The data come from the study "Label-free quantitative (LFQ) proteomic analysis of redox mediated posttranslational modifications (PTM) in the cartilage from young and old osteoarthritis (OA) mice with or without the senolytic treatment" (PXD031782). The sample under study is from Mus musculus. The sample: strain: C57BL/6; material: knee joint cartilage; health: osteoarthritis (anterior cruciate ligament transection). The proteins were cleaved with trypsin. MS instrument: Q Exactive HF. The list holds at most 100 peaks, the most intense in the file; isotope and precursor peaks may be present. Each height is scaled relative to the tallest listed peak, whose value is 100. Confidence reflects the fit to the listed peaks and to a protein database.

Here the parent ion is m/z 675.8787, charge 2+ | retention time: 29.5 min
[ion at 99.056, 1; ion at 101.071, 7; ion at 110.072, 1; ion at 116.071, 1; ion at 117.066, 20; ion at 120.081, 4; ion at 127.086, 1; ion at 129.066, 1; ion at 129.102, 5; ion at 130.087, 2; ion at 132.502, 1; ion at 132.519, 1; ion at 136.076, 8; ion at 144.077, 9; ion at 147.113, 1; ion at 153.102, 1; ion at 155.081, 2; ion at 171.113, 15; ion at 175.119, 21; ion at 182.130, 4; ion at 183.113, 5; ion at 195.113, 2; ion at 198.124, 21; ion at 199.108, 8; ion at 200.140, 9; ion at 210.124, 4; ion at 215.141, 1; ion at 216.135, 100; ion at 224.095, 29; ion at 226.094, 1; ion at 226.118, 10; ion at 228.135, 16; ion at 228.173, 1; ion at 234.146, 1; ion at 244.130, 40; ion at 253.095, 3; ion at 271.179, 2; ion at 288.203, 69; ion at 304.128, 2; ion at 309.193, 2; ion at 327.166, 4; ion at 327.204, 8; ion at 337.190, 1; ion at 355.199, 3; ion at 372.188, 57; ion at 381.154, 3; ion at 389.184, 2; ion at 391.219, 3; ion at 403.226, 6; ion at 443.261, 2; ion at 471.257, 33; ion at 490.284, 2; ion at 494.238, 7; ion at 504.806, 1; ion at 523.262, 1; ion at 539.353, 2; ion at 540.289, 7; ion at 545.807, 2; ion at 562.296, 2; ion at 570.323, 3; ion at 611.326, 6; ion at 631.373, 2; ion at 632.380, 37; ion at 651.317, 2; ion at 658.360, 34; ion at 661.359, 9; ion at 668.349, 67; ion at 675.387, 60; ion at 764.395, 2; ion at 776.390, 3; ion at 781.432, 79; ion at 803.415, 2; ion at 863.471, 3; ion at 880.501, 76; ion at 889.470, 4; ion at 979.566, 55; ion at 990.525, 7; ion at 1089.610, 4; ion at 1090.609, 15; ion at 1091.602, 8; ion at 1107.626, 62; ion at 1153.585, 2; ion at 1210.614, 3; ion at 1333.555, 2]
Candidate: (cam)-SVQVVLGAHDLR (moderate)
Measured neutral mass: 1349.743 Da
Peak identities:
175.119 → y(1)
288.203 → y(2)
403.226 → y(3)
540.289 → y(4)
611.326 → y(5)
668.349 → y(6)
781.432 → y(7)
391.219 → y(7) 2+
880.501 → y(8)
979.566 → y(9)
490.284 → y(9) 2+
1107.626 → y(10)
244.130 → b(2)
372.188 → b(3)
471.257 → b(4)
570.323 → b(5)
271.179 → y(2)-NH3
523.262 → y(4)-NH3
651.317 → y(6)-NH3
863.471 → y(8)-NH3
1089.610 → y(10)-H2O
1090.609 → y(10)-NH3
545.807 → y(10)-NH3 2+
226.118 → b(2)-H2O
117.066 → a(1)
216.135 → a(2)
443.261 → a(4)
129.066 → int GA
171.113 → int LG
200.140 → int VQ-CO
228.135 → int VQ
253.095 → int HD
327.204 → int VQV
381.154 → int GAHD
101.071 → Imm-Q
110.072 → Imm-H